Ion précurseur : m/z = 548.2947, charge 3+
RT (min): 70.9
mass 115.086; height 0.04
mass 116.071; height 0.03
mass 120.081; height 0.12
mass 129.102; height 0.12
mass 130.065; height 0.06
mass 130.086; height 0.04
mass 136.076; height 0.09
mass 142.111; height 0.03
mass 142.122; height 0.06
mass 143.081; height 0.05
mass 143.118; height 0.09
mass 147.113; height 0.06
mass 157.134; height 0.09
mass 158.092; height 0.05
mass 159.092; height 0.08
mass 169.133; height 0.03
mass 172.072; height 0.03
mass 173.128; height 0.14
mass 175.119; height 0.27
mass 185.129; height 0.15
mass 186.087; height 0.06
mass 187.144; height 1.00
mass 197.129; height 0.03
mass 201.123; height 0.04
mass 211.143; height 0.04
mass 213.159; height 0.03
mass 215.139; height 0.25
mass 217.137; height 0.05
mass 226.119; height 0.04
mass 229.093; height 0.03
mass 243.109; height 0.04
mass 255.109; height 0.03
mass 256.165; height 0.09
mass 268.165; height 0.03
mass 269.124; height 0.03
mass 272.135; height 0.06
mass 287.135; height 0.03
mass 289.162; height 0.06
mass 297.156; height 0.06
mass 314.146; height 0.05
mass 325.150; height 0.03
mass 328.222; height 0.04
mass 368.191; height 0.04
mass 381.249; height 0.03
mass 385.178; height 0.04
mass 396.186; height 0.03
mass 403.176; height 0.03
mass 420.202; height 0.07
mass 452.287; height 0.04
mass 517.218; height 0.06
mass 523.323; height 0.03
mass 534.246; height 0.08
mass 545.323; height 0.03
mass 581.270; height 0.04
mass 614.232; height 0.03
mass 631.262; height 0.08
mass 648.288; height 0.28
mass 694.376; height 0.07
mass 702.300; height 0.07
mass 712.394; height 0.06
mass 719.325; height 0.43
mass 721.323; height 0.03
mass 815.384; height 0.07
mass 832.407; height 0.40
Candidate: TILAAANGVIANNMNR
P(correct): 0.99
Modified residues: none
Theoretical neutral mass: 1641.8621 Da
Intensity explained: 71%
Backbone bonds with an ion: 10 of 15
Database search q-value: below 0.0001
Precursor neutral mass: 1641.862 Da
Annotation:
115.086,int. AA-CO
143.081,int. AA
157.134,int. LA-CO
158.092,y(1)-NH3
172.072,int. NG
175.119,y(1)
185.129,int. LA
186.087,int. AN
187.144,a(2)
197.129,b(2)-H2O
213.159,int. VI
215.139,b(2)
229.093,int. NN
243.109,int. ANG
256.165,int. LAA
272.135,y(2)-NH3
289.162,y(2)
314.146,int. AANG
328.222,b(3)
381.249,b(4)-H2O
403.176,y(3)-NH3
420.202,y(3)
452.287,b(5)-H2O
517.218,y(4)-NH3
523.323,b(6)-H2O
534.246,y(4)
631.262,y(5)-NH3
648.288,y(5)
702.300,y(6)-NH3
712.394,b(8)
719.325,y(6)
815.384,y(7)-NH3
832.407,y(7)

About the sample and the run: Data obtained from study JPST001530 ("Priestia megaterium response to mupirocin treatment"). The sample originates from Priestia megaterium NBRC 15308 = ATCC 14581. Sample conditions: strain: NBRC 15308 (ATCC 14581). The sample was digested using trypsin. These spectra were measured on Q Exactive.